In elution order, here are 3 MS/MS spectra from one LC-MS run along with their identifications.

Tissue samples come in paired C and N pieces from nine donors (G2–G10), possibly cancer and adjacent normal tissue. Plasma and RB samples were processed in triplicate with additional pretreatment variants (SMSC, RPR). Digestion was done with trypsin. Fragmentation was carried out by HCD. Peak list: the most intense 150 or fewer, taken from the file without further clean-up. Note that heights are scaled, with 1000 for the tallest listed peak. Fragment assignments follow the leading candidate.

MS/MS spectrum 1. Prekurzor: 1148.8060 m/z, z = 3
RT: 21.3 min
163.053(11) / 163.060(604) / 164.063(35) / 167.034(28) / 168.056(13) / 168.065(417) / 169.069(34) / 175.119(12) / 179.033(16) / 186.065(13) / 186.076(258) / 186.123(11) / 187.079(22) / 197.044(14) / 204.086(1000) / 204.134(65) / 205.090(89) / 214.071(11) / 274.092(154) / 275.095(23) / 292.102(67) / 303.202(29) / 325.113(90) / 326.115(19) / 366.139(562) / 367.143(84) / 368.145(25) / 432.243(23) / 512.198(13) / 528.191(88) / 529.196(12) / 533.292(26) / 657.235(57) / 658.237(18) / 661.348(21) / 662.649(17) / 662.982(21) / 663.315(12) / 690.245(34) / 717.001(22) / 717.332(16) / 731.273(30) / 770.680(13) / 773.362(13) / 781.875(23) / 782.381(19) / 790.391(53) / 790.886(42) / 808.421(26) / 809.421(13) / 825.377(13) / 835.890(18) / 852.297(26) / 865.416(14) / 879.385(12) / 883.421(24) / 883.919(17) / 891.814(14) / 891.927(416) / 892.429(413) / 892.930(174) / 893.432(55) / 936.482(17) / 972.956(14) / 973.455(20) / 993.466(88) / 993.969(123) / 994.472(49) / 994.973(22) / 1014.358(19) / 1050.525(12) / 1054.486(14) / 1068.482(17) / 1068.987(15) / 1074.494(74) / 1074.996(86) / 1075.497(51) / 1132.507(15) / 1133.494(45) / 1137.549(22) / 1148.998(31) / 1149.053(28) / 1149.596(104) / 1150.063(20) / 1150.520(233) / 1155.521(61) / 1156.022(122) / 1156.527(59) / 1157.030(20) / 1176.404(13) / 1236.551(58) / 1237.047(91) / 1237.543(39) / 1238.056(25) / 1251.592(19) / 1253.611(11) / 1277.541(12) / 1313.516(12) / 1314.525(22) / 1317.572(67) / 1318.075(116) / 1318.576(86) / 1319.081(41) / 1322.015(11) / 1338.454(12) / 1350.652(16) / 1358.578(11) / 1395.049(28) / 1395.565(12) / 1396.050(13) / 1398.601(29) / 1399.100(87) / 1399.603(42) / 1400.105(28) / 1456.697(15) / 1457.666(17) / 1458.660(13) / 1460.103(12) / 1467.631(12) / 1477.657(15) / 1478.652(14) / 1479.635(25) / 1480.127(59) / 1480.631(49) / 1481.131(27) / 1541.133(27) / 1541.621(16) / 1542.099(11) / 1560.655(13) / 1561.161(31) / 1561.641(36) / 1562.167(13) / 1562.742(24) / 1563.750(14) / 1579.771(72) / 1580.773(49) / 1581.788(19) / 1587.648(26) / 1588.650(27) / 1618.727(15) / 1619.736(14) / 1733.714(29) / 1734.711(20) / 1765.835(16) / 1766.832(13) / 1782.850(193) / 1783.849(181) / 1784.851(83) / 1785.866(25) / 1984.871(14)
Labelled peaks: ox HexNAc-2H2O 168.065; ox HexNAc-2H2O+i 169.069; ox HexNAc-H2O 186.076; y2-H2O 186.123; ox HexNAc-H2O+i 187.079; ox HexNAc 204.086; y2 204.134; ox HexNAc+i 205.090; y3 303.202; ox HexHexNAc 366.139; ox HexHexNAc+i 367.143; ox HexHexNAc+2i 368.145; y4 432.243; ox Hex2HexNAc 528.191; ox Hex2HexNAc+i 529.196; y5 533.292; y6 661.348; Y2³⁺ 662.649; Y2³⁺+i 662.982; Y2³⁺+2i 663.315; Y4³⁺ 770.680; Y0²⁺ 790.391; Y0²⁺+i 790.886; y7 808.421; y7+i 809.421; Y1²⁺ 891.927; Y1²⁺+i 892.429; Y1²⁺+2i 892.930; Y1²⁺+3i 893.432; y8 936.482; Y2²⁺ 993.466; Y2²⁺+i 993.969; Y2²⁺+2i 994.472; Y2²⁺+3i 994.973; y9 1050.525; Y3²⁺ 1074.494; Y3²⁺+i 1074.996; Y3²⁺+2i 1075.497; y10 1137.549; Y4²⁺ 1155.521; Y4²⁺+i 1156.022; Y4²⁺+2i 1156.527; Y4²⁺+3i 1157.030; Y5²⁺ 1236.551; Y5²⁺+i 1237.047; Y5²⁺+2i 1237.543; y11 1251.592; Y0 1579.771; Y0+i 1580.773; Y0+2i 1581.788; Y1 1782.850; Y1+i 1783.849; Y1+2i 1784.851; Y1+3i 1785.866
Candidate: LTNNSNQFQTEVGK with an N-glycan of about 1865 Da, composition not settled
Match probability: 90%
Observed mass: 3443.396 Da

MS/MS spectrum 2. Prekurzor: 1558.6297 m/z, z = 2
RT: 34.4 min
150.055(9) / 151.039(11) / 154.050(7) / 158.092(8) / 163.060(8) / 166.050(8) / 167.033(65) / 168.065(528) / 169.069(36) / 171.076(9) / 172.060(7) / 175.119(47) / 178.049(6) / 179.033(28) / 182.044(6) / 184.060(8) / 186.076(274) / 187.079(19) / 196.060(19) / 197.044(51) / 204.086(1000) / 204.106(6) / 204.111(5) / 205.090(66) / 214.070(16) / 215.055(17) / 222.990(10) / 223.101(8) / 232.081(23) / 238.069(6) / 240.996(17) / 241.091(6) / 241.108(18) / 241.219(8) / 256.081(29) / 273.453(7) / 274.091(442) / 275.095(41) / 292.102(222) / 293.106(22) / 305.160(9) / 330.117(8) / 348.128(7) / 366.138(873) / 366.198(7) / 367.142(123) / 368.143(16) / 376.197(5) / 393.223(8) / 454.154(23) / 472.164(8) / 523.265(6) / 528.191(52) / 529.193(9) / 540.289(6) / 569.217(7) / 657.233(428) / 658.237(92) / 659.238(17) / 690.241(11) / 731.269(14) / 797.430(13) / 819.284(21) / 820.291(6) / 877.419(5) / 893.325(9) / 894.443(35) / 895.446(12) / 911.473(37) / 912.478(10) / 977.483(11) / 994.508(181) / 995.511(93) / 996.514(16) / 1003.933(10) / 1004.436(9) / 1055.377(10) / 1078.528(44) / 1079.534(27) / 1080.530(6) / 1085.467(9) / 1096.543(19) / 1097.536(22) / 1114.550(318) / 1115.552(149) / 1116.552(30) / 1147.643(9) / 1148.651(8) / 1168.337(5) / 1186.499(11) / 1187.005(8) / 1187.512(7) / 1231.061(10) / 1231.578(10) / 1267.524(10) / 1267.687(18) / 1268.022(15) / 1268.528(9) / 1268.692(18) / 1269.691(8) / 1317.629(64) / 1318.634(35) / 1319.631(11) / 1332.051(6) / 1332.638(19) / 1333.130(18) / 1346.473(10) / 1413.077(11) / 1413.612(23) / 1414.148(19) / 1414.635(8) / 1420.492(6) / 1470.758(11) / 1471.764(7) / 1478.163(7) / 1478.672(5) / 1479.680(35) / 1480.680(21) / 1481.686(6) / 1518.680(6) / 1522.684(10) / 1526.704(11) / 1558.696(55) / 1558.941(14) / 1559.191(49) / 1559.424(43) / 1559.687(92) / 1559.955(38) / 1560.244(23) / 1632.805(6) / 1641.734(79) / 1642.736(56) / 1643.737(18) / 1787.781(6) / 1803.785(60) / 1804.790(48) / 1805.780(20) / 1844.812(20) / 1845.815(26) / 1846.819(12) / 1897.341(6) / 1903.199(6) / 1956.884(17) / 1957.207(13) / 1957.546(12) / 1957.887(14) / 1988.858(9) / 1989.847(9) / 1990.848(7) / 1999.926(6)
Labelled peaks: ox HexNAc-2H2O 168.065; ox HexNAc-2H2O+i 169.069; y1 175.119; ox HexNAc-H2O 186.076; ox HexNAc-H2O+i 187.079; ox HexNAc 204.086; ox HexNAc+i 205.090; ox NeuAc-H2O 274.091; ox NeuAc-H2O+i 275.095; ox NeuAc 292.102; ox NeuAc+i 293.106; ox HexHexNAc 366.138; ox HexHexNAc+i 367.142; ox HexHexNAc+2i 368.143; ox Hex2HexNAc 528.191; ox Hex2HexNAc+i 529.193; ox HexHexNAcNeuAc 657.233; ox HexHexNAcNeuAc+i 658.237; ox HexHexNAcNeuAc+2i 659.238; y7 797.430; Y0 911.473; Y0+i 912.478; Y1 1114.550; Y1+i 1115.552; Y1+2i 1116.552; Y2 1317.629; Y2+i 1318.634; Y2+2i 1319.631; Y3 1479.680; Y3+i 1480.680; Y3+2i 1481.686; Y4 1641.734; Y4+i 1642.736; Y4+2i 1643.737; Y5 1803.785; Y5+i 1804.790; Y5+2i 1805.780
Candidate: N[Glycan:HexNAc4Hex5NeuAc2]GSLFAFR
Match probability: 90%
Precursor mass error: +2.0 ppm
Observed mass: 3115.245 Da
Order not shown by the fragments: G2-F7

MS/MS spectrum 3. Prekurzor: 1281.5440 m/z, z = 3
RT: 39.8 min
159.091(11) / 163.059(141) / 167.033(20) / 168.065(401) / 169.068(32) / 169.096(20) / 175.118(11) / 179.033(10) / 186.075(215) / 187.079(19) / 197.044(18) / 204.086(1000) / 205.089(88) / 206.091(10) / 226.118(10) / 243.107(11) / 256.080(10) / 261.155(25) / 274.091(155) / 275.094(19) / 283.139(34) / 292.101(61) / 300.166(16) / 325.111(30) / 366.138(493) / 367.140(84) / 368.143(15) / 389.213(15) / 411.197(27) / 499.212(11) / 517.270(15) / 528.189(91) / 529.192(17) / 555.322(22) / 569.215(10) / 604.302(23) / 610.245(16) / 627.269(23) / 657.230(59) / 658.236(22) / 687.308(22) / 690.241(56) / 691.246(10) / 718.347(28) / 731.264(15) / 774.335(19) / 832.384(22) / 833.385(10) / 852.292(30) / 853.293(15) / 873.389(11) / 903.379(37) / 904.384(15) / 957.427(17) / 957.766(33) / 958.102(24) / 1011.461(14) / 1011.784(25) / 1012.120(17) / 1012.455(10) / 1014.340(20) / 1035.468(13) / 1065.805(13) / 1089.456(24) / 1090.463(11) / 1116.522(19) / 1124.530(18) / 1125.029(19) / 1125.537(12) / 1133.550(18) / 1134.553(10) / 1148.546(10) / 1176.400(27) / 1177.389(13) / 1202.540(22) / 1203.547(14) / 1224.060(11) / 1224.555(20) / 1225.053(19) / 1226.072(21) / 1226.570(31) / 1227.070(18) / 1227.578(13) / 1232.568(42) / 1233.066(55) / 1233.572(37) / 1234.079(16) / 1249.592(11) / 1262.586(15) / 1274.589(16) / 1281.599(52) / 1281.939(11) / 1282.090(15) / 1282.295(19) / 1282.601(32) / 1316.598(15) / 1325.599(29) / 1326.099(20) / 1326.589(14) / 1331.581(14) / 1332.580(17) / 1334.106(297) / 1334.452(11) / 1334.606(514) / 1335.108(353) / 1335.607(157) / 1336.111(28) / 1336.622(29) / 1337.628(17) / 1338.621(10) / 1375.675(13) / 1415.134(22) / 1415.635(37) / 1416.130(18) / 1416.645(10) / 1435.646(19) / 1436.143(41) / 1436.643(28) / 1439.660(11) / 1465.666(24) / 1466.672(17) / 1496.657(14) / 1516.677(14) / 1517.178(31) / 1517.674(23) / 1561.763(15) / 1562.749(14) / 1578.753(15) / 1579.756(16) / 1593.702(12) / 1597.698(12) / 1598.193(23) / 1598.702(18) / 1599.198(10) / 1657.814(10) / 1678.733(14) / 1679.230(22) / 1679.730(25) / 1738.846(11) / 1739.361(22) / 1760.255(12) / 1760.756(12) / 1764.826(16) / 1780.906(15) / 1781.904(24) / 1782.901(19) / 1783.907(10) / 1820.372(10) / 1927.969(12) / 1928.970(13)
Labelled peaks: immonium W 159.091; ox HexNAc-2H2O 168.065; ox HexNAc-2H2O+i 169.068; internal PA 169.096; ox HexNAc-H2O 186.075; ox HexNAc-H2O+i 187.079; ox HexNAc 204.086; ox HexNAc+i 205.089; ox HexNAc+2i 206.091; internal NQ 243.107; y2 261.155; internal PAN 283.139; ox HexHexNAc 366.138; ox HexHexNAc+i 367.140; ox HexHexNAc+2i 368.143; y3 389.213; internal PANQ 411.197; b5 499.212; y4 517.270; ox Hex2HexNAc 528.189; ox Hex2HexNAc+i 529.192; y5 604.302; b6-NH3 610.245; b6 627.269; internal PANQFE 687.308; y6 718.347; b7 774.335; y7 832.384; y7+i 833.385; b8 903.379; b8+i 904.384; Y2³⁺ 957.427; Y2³⁺+i 957.766; Y2³⁺+2i 958.102; Y3³⁺ 1011.461; b9 1089.456; b9+i 1090.463; y10-NH3 1116.522; y19²⁺ 1124.530; y19²⁺+i 1125.029; y19²⁺+2i 1125.537; y10 1133.550; y10+i 1134.553; b10 1202.540; b10+i 1203.547; Y0²⁺ 1232.568; Y0²⁺+i 1233.066; Y0²⁺+2i 1233.572; Y0²⁺+3i 1234.079; y11 1262.586; b11 1331.581; b11+i 1332.580; Y1²⁺ 1334.106; Y1²⁺+i 1334.606; Y1²⁺+2i 1335.108; Y1²⁺+3i 1335.607; y12 1375.675; Y2²⁺ 1435.646; Y2²⁺+i 1436.143; Y2²⁺+2i 1436.643; Y3²⁺ 1516.677; Y3²⁺+i 1517.178; Y3²⁺+2i 1517.674; y13 1561.763; Y4²⁺ 1597.698; Y4²⁺+i 1598.193; Y4²⁺+2i 1598.702; Y4²⁺+3i 1599.198; Y5²⁺ 1678.733; Y5²⁺+i 1679.230; Y5²⁺+2i 1679.730
Candidate: TDPANQFEWLESTLNNSQQNK carrying about 1378 Da of N-glycan of unsettled composition
Match probability: 90%
Observed mass: 3841.610 Da